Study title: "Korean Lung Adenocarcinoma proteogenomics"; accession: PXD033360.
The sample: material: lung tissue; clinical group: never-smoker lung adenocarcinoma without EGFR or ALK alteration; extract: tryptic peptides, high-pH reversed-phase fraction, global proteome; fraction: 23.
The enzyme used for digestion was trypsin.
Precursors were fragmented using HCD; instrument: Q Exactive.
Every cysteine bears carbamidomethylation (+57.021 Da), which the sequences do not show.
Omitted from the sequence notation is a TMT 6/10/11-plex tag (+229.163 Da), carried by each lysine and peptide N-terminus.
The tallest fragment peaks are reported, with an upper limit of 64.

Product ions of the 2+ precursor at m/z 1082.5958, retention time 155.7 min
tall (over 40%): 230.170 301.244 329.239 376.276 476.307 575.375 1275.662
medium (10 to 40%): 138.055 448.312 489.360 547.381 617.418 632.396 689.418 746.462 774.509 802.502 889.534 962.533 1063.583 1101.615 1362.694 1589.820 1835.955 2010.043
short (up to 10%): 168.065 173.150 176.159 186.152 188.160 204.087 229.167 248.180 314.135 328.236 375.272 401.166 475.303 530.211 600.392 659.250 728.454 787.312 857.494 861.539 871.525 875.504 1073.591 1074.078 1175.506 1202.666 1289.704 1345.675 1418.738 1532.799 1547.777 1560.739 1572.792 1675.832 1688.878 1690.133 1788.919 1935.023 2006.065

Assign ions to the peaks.
230.170 -> whole tag, 301.244 -> a1, 314.135 -> internal-PDT, 329.239 -> b1, 376.276 -> y1, 401.166 -> internal-SPDT, 448.312 -> a2, 476.307 -> b2, 489.360 -> y2, 530.211 -> internal-PDTSE, 547.381 -> a3, 575.375 -> b3, 600.392 -> y3-NH3, 617.418 -> y3, 632.396 -> b4, 659.250 -> internal-PDTSEE, 689.418 -> b5, 728.454 -> y4-H2O, 746.462 -> y4, 774.509 -> a6, 802.502 -> b6, 857.494 -> y5-H2O, 861.539 -> a7, 871.525 -> b7-H2O, 875.504 -> y5, 889.534 -> b7, 962.533 -> y6, 1063.583 -> y7, 1073.591 -> prec-H2O++, 1074.078 -> prec-NH3++, 1101.615 -> b9, 1202.666 -> b10, 1275.662 -> y9, 1289.704 -> b11, 1345.675 -> y10-NH3, 1362.694 -> y10, 1418.738 -> b12, 1532.799 -> y12, 1547.777 -> b13, 1572.792 -> y13-NH3, 1589.820 -> y13, 1675.832 -> b14, 1688.878 -> y14, 1788.919 -> b15, 1835.955 -> y15

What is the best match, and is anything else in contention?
{"VFVGGLSPDTSEEQIK": 0.99}

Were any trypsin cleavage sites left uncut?
No missed cleavages.